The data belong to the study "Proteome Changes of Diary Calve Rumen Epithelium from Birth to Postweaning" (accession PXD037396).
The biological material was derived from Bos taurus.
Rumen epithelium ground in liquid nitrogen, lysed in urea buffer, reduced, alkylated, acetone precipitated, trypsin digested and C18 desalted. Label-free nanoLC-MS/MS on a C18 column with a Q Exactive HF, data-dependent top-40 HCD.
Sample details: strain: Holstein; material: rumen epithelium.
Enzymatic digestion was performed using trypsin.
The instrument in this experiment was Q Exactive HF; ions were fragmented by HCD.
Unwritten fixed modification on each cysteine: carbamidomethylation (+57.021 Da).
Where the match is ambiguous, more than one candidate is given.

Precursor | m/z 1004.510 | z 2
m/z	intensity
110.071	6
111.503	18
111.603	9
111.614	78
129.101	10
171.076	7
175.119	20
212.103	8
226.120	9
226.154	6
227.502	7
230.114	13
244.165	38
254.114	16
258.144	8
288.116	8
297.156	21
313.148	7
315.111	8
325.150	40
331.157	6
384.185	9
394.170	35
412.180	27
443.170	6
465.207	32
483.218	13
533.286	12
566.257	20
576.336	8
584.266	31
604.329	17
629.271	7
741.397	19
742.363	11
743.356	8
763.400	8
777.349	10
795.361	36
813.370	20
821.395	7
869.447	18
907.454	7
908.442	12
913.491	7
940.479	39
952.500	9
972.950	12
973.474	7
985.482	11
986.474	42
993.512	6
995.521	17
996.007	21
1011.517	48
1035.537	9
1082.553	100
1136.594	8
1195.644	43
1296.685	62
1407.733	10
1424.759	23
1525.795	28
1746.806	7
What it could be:
1. (pyro)-QAAASATQTIAAAQHATSTPK [99%]
Elemental formula: C84H138N26O31
Calculated monoisotopic mass: 2007.0021 Da
Cleavages seen: 15 of 20
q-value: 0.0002
Protein match: Talin 1 (TLN1, A0AAA9RW41)
Location: 940-960
Species: Bos taurus
Precursor neutral mass: 2007.005 Da
Assignments: y2 244.165; y5 533.286; y6 604.329; y7 741.397; y8 869.447; y9 940.479; y10 1011.517; y11 1082.553; y12 1195.644; y13 1296.685; y14 1424.759; y15 1525.795; y15²⁺ 763.400; b3 254.114; b4 325.150; b5 412.180; b6 483.218; b7 584.266; b9 813.370; y1-H2O 129.101; y2-H2O 226.154; y10-H2O 993.512; y14-NH3 1407.733; b5-H2O 394.170; b6-H2O 465.207; b7-H2O 566.257; b9-H2O 795.361; b10-H2O 908.442; a3 226.120; a4 297.156; a5 384.185; internal TQ-H2O 212.103; internal TQ 230.114; internal TQT-H2O 313.148; internal TQT 331.157; imm H 110.071